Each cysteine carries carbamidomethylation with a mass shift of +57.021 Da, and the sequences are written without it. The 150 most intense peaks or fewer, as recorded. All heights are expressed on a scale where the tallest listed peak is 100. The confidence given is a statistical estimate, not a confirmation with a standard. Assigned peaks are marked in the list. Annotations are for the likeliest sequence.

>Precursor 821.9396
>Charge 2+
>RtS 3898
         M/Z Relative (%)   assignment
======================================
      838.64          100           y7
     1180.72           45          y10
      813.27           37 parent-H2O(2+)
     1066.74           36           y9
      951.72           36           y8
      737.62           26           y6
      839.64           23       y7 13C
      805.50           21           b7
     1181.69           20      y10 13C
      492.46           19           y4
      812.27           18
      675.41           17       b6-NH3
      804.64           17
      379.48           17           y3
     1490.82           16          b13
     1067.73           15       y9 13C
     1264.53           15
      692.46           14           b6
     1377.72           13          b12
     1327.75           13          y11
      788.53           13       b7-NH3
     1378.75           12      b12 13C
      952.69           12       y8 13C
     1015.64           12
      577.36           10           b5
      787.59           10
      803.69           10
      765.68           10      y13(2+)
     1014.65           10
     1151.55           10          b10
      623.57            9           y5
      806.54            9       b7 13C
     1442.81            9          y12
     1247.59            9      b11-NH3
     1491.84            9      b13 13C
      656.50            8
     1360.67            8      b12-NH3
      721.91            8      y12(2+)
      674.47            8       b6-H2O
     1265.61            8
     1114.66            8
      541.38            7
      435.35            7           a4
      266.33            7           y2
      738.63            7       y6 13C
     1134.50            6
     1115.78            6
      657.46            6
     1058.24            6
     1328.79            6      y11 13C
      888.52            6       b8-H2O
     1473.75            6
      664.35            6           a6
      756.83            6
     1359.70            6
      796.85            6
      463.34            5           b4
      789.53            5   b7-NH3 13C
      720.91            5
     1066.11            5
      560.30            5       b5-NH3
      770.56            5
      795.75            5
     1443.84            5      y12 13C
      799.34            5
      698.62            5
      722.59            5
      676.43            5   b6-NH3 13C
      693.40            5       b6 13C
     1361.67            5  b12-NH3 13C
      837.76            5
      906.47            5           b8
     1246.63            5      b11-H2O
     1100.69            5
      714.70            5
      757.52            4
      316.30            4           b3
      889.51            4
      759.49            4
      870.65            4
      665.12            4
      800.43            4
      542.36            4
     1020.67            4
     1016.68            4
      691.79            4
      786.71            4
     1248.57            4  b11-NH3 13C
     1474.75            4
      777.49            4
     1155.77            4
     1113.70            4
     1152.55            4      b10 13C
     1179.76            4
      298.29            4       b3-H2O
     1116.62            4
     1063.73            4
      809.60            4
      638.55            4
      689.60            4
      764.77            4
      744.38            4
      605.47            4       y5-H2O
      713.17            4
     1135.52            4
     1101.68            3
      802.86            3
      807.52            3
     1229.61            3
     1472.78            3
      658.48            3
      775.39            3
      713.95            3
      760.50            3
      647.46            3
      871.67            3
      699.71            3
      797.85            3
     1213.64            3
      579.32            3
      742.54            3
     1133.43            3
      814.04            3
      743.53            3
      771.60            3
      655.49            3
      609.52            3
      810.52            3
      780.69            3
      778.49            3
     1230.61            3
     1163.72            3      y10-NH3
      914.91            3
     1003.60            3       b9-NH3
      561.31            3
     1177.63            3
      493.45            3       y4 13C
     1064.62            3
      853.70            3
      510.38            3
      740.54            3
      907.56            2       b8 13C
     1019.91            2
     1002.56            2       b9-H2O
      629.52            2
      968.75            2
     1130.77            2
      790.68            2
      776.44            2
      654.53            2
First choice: LSDFNDITNMLLLK[Label:13C(6)] (0.99)
Modifications: a heavy SILAC label on K14 | Calculated monoisotopic mass: 1641.8743 Da | Intensity explained: 62% | Bond coverage: 13 of 13 | Measured neutral mass: 1641.865 Da

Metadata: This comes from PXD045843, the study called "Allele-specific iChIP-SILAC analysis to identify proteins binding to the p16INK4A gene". Sampled organism(s): Homo sapiens. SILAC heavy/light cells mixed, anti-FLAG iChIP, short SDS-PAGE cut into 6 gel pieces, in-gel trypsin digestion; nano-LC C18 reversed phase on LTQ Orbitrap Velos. Recorded for this sample: strain: HCT116; material: cells; treatment: anti-FLAG immunoprecipitation (iChIP of p16INK4A locus). The protease used was trypsin. The instrument in this experiment was LTQ Orbitrap Velos; ions were fragmented by CID. Low-resolution MS/MS; allow 0.5 m/z on fragment masses.